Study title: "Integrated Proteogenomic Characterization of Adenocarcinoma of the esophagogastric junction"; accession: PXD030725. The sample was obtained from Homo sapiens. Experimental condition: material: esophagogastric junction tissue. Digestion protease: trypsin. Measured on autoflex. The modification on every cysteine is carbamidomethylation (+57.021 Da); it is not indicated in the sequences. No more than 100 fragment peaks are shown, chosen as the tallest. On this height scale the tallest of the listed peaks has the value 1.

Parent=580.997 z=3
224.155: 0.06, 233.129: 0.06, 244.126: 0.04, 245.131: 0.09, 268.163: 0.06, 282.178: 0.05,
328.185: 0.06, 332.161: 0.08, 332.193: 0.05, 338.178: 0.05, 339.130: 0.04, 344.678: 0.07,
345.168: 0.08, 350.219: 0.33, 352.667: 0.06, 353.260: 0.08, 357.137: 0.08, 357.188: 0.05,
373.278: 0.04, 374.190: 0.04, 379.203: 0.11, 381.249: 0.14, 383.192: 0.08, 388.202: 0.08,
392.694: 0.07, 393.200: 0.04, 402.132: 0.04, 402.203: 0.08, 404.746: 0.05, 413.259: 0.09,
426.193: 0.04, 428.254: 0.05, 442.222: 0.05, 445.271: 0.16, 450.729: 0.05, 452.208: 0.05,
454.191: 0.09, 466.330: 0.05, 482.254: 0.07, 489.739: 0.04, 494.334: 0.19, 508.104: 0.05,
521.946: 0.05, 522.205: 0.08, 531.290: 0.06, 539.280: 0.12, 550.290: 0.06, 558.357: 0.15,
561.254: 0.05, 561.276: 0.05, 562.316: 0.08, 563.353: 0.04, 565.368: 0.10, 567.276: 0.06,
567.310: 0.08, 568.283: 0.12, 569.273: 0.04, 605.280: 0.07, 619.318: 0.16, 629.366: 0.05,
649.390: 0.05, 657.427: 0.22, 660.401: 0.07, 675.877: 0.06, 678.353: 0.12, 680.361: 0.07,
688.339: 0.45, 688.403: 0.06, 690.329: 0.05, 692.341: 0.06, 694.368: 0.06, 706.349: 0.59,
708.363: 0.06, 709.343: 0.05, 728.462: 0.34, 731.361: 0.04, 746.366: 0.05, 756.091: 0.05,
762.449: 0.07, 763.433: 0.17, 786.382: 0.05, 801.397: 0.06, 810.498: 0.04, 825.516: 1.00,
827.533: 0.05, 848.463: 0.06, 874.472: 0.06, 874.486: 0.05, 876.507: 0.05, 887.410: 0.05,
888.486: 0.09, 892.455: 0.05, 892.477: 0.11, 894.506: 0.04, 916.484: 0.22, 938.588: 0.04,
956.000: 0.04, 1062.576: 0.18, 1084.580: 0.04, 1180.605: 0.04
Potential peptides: {"VHLPN(deam)GSPIPAVLLANK": 0.95}
Share of listed intensity explained: 56% | Bonds covered: 10 of 16 | Measured neutral mass: 1739.969 Da | Residues whose order the peaks leave open: V1-L3, P4-G6, A15-K17
Marked peaks: 244.126 (y(2)-NH3); 268.163 (internal PAV); 282.178 (internal IPA); 332.193 (y(3)); 344.678 (b(7)-H2O++); 345.168 (b(7)-NH3++); 350.219 (b(3)); 357.137 (internal PN(deam)GS); 381.249 (internal IPAV); 383.192 (internal LPN(deam)G); 393.200 (b(8)-H2O++); 402.203 (b(8)++); 404.746 (y(8)-NH3++); 413.259 (y(8)++); 428.254 (y(4)-NH3); 445.271 (y(4)); 454.191 (internal PN(deam)GSP); 494.334 (internal PAVLL); 558.357 (y(5)); 565.368 (internal PAVLLA); 567.276 (internal PN(deam)GSPI); 619.318 (b(6)); 657.427 (y(6)); 678.353 (a(7)); 688.339 (b(7)-H2O); 706.349 (b(7)); 728.462 (y(7)); 786.382 (b(8)-NH3); 825.516 (y(8)); 888.486 (a(9)); 916.484 (b(9)); 938.588 (y(9)); 1084.580 (b(11))